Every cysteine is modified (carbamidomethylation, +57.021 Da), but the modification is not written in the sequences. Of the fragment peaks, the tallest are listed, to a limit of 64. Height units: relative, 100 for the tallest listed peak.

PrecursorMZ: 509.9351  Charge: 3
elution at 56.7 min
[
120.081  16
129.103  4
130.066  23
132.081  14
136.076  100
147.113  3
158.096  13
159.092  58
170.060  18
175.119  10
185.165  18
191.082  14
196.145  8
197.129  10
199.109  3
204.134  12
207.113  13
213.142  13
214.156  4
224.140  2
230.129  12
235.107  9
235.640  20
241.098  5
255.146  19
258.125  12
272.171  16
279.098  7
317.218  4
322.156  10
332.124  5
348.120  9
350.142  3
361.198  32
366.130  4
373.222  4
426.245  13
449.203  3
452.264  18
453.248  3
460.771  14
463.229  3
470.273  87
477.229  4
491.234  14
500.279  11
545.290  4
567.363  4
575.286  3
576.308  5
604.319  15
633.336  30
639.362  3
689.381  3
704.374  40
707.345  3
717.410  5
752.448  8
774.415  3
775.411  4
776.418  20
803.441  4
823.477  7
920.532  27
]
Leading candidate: LVYDSFVAYPTPR 0.99
Mods: none
Theoretical neutral mass: 1526.7769 Da
Precursor mass error: +4.3 ppm
Explained intensity: 49%
Bonds covered: 7 of 12
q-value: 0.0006
Observed mass: 1526.783 Da
Residues the ladder does not order: L1-F6
Peaks accounted for:
y1 175.119
y2 272.171
y3 373.222
y4 470.273
y4++ 235.640
y5 633.336
y6 704.374
y7 803.441
y2-NH3 255.146
y4-H2O 452.264
y4-NH3 453.248
b6-H2O 707.345
a2 185.165
int. PT 199.109
int. SF-CO 207.113
int. SF 235.107
int. YD 279.098
int. YDS-H2O 348.120
int. YDS 366.130
int. DSFV 449.203
immonium F 120.081
immonium Y 136.076
Probable co-eluting peptide: WAYWPANAHIIGK/3 at m/z 509.60, with y1 147.113, y2 204.134, b2 258.125, y3 317.218, y5 567.363, y8 823.477, y9 920.532

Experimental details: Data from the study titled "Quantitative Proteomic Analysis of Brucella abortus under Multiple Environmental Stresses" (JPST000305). The sample was sourced from Brucella abortus. Sample details: strain: 104-M; material: cells. The digest was prepared with trypsin. The mass spectrometer used for acquisition was Q Exactive.